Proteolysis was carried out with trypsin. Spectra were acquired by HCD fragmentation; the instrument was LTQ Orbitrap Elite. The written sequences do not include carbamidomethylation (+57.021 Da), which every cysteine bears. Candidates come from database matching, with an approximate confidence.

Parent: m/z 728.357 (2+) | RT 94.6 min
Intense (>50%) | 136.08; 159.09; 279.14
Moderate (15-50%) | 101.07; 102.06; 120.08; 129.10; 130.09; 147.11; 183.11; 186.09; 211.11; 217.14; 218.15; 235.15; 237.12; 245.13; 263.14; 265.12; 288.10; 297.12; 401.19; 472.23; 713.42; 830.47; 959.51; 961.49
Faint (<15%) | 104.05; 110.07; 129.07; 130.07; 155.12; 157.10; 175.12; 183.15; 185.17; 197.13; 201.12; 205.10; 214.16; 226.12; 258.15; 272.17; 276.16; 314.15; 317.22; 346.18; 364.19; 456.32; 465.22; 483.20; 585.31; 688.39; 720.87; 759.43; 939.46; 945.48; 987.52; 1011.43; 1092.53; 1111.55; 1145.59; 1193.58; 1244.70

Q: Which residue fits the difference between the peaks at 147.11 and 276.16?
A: gap=129.05; residue=glutamate (E); residue mass=129.04

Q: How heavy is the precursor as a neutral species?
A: M = (m/z − 1.00728) × 2 = 1454.699 Da.

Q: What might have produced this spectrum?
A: VYTMSADALLDEK (99%)

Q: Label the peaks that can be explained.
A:
- 102.06: Imm-E
- 104.05: Imm-M
- 129.10: y1-H2O
- 130.09: y1-NH3
- 136.08: Imm-Y
- 147.11: y1
- 235.15: a2
- 245.13: b2-H2O
- 258.15: y2-H2O
- 263.14: b2
- 276.16: y2
- 346.18: b3-H2O
- 364.19: b3
- 688.39: y6
- 961.49: y9
- 1092.53: y10
- 1193.58: y11